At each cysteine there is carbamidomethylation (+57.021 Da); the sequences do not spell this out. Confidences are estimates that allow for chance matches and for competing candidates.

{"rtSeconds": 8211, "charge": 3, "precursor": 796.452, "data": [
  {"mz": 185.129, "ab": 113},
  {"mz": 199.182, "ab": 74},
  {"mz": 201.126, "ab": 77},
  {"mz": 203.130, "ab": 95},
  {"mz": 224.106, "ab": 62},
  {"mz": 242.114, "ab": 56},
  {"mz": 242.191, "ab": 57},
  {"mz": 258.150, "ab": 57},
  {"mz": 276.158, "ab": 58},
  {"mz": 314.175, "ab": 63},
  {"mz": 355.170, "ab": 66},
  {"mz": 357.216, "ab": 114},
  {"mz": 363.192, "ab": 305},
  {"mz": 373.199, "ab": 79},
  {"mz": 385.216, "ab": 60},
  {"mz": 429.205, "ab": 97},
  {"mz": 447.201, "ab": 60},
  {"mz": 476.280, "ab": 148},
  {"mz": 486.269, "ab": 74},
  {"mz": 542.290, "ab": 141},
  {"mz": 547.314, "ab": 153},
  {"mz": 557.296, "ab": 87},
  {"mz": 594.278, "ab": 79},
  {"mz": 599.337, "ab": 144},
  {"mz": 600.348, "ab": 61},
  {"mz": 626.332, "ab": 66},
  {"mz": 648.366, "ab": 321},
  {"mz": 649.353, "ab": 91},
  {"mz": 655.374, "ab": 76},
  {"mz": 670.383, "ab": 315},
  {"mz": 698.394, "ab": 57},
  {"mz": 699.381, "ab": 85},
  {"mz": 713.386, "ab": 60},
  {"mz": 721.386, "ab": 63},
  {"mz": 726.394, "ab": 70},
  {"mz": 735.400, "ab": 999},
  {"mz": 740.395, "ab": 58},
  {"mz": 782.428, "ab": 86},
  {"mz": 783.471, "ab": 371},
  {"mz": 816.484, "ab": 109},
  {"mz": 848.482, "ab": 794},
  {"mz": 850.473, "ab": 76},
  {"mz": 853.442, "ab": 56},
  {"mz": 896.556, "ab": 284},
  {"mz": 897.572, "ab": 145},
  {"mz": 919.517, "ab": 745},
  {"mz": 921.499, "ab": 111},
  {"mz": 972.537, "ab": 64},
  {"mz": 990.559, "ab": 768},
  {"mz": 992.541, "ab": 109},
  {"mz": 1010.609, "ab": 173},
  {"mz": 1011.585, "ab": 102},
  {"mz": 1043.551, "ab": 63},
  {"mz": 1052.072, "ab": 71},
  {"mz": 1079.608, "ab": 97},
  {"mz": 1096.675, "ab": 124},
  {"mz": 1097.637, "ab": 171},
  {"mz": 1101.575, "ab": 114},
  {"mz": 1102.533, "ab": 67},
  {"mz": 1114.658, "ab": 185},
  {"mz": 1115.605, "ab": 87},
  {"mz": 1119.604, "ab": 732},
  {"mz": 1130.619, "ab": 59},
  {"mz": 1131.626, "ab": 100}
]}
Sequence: unidentified

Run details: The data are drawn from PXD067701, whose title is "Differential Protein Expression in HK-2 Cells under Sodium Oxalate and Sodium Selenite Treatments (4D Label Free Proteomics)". The sample analysed here came from Homo sapiens. Conditions of this sample: strain: HK-2; material: cells; treatment: sodium oxalate. Enzymatic digestion was performed using trypsin. Instrument: Q Exactive, HCD.